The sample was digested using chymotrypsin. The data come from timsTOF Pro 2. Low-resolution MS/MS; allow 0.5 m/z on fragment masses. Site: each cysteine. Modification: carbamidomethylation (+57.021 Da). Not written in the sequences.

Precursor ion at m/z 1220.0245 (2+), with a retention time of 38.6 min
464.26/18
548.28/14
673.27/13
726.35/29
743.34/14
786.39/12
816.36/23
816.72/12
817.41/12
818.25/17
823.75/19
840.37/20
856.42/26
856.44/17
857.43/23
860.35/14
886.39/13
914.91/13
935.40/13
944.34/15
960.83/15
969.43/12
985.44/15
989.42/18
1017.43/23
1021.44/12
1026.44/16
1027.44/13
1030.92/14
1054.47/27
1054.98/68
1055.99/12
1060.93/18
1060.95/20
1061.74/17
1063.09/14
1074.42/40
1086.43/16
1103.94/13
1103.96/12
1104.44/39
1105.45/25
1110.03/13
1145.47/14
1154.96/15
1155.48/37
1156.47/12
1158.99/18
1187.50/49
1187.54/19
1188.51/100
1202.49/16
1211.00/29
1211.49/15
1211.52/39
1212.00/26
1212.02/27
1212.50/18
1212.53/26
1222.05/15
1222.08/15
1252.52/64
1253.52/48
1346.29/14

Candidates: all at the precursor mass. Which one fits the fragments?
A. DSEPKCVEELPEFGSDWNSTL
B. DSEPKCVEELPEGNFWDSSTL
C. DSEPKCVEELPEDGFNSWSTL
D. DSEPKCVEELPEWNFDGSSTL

The answer is D. Matched b and y ions by option: 10 for A, 12 for B, 10 for C and 15 for D.

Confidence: 90%
Ions assigned: 464.26 -> y5, 726.35 -> y7, 840.37 -> y8, 1026.44 -> y9, 1155.48 -> y10, 1252.52 -> y11, 1054.98 -> y18 2+, 816.36 -> b7, 1074.42 -> b9, 1187.50 -> b10, 1104.44 -> b19 2+, 1211.52 -> p-H2O 2+, 1027.44 -> y9 isotope, 1156.47 -> y10 isotope, 1253.52 -> y11 isotope